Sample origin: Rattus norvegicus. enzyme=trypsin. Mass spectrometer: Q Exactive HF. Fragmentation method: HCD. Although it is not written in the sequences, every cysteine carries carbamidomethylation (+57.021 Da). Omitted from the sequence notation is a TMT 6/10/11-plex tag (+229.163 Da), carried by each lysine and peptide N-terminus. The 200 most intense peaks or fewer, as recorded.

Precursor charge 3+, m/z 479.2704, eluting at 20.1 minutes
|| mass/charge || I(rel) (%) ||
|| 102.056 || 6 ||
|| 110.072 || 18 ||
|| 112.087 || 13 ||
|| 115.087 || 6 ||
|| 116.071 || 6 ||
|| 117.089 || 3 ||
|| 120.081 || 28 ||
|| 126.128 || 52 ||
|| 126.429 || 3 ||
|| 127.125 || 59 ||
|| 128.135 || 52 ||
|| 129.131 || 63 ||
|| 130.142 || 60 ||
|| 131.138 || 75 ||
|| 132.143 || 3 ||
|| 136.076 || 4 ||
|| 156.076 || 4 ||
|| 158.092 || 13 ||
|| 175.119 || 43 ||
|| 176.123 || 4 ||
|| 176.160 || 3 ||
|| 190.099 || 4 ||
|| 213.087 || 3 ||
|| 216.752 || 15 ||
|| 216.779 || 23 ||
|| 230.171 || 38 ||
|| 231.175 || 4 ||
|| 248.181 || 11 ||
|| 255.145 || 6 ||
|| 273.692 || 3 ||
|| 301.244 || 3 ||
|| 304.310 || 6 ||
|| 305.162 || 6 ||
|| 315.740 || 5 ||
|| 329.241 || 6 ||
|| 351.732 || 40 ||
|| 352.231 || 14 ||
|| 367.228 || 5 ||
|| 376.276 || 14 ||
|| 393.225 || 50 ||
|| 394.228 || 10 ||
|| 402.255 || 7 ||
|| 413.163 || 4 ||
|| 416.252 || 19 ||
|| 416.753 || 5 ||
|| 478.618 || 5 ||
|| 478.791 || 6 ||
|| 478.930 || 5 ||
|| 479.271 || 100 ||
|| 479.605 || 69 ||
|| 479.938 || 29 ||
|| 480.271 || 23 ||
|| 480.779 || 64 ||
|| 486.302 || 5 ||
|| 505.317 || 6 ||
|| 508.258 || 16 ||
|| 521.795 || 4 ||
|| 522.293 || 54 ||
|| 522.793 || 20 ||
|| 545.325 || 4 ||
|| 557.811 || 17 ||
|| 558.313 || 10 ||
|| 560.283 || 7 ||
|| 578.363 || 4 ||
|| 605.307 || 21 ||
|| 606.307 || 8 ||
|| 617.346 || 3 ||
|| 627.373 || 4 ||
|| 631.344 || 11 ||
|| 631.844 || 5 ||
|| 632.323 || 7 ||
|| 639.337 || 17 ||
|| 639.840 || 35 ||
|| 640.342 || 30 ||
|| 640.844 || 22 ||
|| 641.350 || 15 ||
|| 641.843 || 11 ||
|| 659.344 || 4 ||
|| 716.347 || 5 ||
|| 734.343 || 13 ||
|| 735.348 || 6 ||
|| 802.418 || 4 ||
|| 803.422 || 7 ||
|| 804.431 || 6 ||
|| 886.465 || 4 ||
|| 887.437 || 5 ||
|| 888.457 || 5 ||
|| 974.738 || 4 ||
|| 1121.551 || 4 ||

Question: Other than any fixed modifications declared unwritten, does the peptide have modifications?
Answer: No reportable modification.

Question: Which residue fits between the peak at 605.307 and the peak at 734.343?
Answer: The residue matching the gap of 129.036 is glutamate (E), residue mass 129.043.

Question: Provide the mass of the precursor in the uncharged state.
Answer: The calculation (m/z − 1.00728) × 3 returns 1434.789 Da.

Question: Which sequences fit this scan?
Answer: KDEPDAFR - 0.99

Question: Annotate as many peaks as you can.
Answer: 479.271: prec+++, 131.138: tag reporter, 479.605: prec+++ M+1, 129.131: tag reporter, 130.142: tag reporter, 127.125: tag reporter, 522.293: b5++, 126.128: tag reporter, 128.135: tag reporter, 393.225: y3, 175.119: y1, 351.732: b2++, 230.171: whole tag, 479.938: prec+++ M+2, 120.081: immonium F, 480.271: prec+++ M+3, 605.307: y5, 522.793: b5++ M+1, 416.252: b3++, 557.811: b6++, 352.231: b2++ M+1, 734.343: y6, 112.087: immonium R-NH3, 158.092: y1-NH3, 631.344: b7++, 558.313: b6++ M+1, 394.228: y3 M+1, 606.307: y5 M+1, 305.162: y2-NH3, 735.348: y6 M+1, 102.056: immonium E, 416.753: b3++ M+1, 631.844: b7++ M+1, 231.175: whole tag M+1, 176.123: y1 M+1, 213.087: PD internal, 132.143: tag reporter M+1

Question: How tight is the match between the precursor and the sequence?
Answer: The calculated m/z is 479.2697, so the error is +1.5 ppm.

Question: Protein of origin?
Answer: Prolyl 4-hydroxylase subunit alpha-1 (P4ha1, P54001), residues 435 to 442.

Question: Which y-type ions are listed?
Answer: y1, y3, y5 and y6.